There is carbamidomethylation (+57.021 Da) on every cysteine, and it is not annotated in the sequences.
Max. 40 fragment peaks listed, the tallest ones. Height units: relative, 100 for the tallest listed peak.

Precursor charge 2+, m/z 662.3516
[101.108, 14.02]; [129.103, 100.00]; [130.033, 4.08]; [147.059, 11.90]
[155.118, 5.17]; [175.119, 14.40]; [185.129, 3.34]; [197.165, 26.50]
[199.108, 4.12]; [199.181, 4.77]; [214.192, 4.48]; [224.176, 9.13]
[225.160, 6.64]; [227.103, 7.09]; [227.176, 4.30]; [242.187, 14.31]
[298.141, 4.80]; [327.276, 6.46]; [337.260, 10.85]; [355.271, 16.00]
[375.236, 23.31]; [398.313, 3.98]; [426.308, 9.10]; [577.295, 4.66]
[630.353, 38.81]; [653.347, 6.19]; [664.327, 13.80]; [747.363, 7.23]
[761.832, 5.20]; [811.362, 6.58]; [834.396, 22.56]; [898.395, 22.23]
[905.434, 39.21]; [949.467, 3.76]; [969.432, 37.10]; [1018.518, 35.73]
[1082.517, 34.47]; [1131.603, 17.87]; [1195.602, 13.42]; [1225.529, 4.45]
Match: KLIASM(+15.99)SSDSLR
Confidence: 99%
Modifications: oxidation on M6 | Theoretical neutral mass: 1322.6864 Da | Intensity explained: 72% | Cleavages seen: 9 of 11 | Organism: Homo sapiens
Matched peaks:
  175.12 y1
  375.24 y3
  577.30 y5
  664.33 y6
  811.36 y7
  898.40 y8
  969.43 y9
  1082.52 y10
  1195.60 y11
  242.19 b2
  355.27 b3
  426.31 b4
  949.47 b9
  747.36 y7-CH4SO
  834.40 y8-CH4SO
  905.43 y9-CH4SO
  1018.52 y10-CH4SO
  1131.60 y11-CH4SO
  224.18 b2-H2O
  225.16 b2-NH3
  337.26 b3-H2O
  101.11 a1
  214.19 a2
  327.28 a3
  398.31 a4
  630.35 prec-CH4SO++
  653.35 prec-H2O++
  185.13 int. IA
  199.18 int. LI-CO
  227.18 int. LI

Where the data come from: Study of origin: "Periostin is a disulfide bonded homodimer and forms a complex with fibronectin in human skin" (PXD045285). Sample source (organism): Homo sapiens. Sample details: material: pulmonary fibroblasts; fraction: gel band 7; extract: silver-stained gel band, in-gel tryptic digest. The digesting enzyme was trypsin. Precursors were fragmented using HCD; instrument: Orbitrap Eclipse.